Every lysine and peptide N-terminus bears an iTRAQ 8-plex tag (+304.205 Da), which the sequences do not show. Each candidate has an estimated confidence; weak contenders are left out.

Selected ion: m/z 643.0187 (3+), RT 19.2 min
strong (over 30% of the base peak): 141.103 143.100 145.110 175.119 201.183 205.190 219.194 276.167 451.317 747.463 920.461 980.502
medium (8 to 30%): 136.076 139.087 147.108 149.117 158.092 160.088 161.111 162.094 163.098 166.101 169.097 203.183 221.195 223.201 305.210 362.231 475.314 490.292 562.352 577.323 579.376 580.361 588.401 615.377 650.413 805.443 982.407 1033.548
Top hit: GQSIDDLM(ox)PAQK [99%]
Mods: oxidation on M8
Molecular formula: C68[13C]14H139N21[15N]2O27S
Error: +0.0 ppm
Explained intensity: 29%
Bond coverage: 9 of 11
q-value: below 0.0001
Measured neutral mass: 1926.034 Da
Peak assignments:
920.461	b6
451.317	y1
747.463	y4
305.210	intact tag
362.231	b1
1033.548	b7
579.376	y2
490.292	b2
562.352	y2-NH3
650.413	y3
577.323	b3

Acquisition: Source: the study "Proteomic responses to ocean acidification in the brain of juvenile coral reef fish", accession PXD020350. The biological source of the sample is Acanthochromis polyacanthus. Recorded for this sample: material: whole brain; time: juvenile, 5 weeks old; extract: protein, tryptic peptides, SCX fractionated; mixed channels: control and elevated CO2 (short-term, long-term, inter-generational) for sensitive and tolerant parental phenotypes. Proteolytic enzyme: trypsin. MS instrument: Q Exactive HF.